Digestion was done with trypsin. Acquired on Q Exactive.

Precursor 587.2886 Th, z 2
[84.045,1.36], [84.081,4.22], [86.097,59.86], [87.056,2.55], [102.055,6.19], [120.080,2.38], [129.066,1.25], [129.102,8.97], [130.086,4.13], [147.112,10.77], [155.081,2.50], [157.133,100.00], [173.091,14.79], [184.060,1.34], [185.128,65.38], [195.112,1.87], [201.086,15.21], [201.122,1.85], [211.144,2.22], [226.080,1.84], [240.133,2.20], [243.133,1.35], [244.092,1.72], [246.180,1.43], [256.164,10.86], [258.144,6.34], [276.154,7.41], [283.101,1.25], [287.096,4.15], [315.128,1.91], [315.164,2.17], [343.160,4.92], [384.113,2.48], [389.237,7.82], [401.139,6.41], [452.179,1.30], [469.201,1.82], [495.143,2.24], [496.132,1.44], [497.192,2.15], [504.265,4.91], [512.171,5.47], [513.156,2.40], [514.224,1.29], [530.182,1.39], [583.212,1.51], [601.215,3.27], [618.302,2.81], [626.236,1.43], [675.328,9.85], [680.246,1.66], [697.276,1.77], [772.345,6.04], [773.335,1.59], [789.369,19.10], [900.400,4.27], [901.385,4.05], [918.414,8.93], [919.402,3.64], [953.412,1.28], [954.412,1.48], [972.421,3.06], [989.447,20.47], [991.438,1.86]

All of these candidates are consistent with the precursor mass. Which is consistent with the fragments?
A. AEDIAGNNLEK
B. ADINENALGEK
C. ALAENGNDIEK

ALAENGNDIEK, labeled C. Matched b and y fragment ions: 4 for A, 2 for B and 11 for C.

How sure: very high, 99%
Ion assignments: 157.13 [a2]; 185.13 [b2]; 86.10 [immonium L/I]; 989.45 [y9]; 789.37 [y7]; 201.09 [int. AE]; 173.09 [int. AE-CO]; 256.16 [b3]; 147.11 [y1]; 675.33 [y6]; 129.10 [y1-H2O]; 918.41 [y8]; 389.24 [y3]; 276.15 [y2]; 401.14 [int. NGND]; 258.14 [y2-H2O]; 102.06 [immonium E]; 772.35 [y7-NH3]; 343.16 [int. NDI]; 504.27 [y4]; 900.40 [y8-H2O]; 84.08 [immonium K-NH3]; 287.10 [int. GND]; 130.09 [y1-NH3]; 901.39 [y8-NH3]; 972.42 [y9-NH3]; 618.30 [y5]; 87.06 [immonium N]; 315.13 [int. AEN]; 226.08 [int. EN-H2O]; 244.09 [int. EN]; 84.05 [immonium E-H2O]; 243.13 [int. IE]